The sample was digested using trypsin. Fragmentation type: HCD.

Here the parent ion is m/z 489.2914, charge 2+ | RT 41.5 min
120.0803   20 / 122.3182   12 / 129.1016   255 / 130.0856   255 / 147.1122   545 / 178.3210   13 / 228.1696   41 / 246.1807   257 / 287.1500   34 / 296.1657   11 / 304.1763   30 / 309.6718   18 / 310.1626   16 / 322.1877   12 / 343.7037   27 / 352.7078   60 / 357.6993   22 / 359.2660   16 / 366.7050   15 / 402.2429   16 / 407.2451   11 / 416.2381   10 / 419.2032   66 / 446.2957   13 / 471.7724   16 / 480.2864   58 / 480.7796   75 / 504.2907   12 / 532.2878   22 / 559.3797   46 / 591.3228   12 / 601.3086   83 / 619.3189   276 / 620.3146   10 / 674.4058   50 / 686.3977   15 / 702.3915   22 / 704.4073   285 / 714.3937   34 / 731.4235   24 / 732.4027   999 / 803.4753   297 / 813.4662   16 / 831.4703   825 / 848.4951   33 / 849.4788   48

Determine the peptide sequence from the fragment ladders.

The precursor appears at m/z 489.2914 with charge 2+; its neutral mass is 976.568 Da.

y ions: C-terminus first, starting mass water plus a proton (19.018):
y1 147.1122: +128.0944 = K
y2 246.1807: +99.0685 = V
y3 359.2660: +113.0853 = L/I
y4 446.2957: +87.0297 = S
y5 559.3797: +113.0840 = L/I
y6 674.4058: +115.0261 = D
Gap from the last y ion to MH+: 303.17 = a gap that may be F + R (this step gives no order)

Beginning at a proton (1.007), read the b ions from the N-terminus:
b2 304.1763: +303.1690 = a gap that may be F + R (this step gives no order)
b3 419.2032: +115.0269 = D
b4 532.2878: +113.0846 = L/I
b5 619.3189: +87.0311 = S
b6 732.4027: +113.0838 = L/I
b7 831.4703: +99.0676 = V
Gap between the last b ion and the whole peptide (MH+, less water): 128.09 = K

From these steps alone: {303.1690}DLSLVK. L = Leu or Ile.

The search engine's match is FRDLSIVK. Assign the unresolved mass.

FR weighs 303.170, for the gap of 303.1690.
Peptide mass: 976.571 Da (calculated).

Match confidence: 99%
Annotation: 732.4027 [b_6+], 831.4703 [b_7+], 147.1122 [y_1+], 803.4753 [a_7+], 704.4073 [a_6+], 619.3189 [b_5+], 246.1807 [y_2+], 130.0856 [y_1-NH3+], 129.1016 [y_1-H2O+], 601.3086 [b_5-H2O+], 480.7796 [p-NH3++], 419.2032 [b_3+], 480.2864 [p-H2O++], 674.4058 [y_6+], 559.3797 [y_5+], 228.1696 [y_2-H2O+], 714.3937 [b_6-H2O+], 287.1500 [b_2-NH3+], 304.1763 [b_2+], 357.6993 [b_6-H2O++], 532.2878 [b_4+], 120.0803 [imm F], 359.2660 [y_3+], 310.1626 [b_5++], 813.4662 [b_7-H2O+], 366.7050 [b_6++], 446.2957 [y_4+], 504.2907 [a_4+], 591.3228 [a_5+], 407.2451 [y_7-NH3++], 416.2381 [b_7++]